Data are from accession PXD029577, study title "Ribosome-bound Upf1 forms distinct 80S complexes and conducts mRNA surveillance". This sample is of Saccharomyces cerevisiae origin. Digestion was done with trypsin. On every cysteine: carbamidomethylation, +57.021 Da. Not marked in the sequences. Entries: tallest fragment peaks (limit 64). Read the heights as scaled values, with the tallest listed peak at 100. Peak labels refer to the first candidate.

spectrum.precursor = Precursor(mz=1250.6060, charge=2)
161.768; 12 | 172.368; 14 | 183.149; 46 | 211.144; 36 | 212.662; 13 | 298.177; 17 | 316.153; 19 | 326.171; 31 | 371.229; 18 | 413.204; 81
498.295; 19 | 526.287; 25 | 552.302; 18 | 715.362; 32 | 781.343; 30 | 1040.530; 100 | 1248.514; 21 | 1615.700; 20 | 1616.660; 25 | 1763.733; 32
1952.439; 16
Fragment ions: 552.302 (y4), 715.362 (y5 +Y), 1040.530 (y8 +PLD), 1615.700 (y13), 371.229 (y3-H2O), 298.177 (int PLS), 316.153 (int LSD), 326.171 (int DPL), 413.204 (int PLSD), 526.287 (int PLSDL), 781.343 (int PLDYYE)
Candidates:
1. VLPLSDLFNDCADPLDYYEIK, possible, 60%
Neutral mass: 2499.197 Da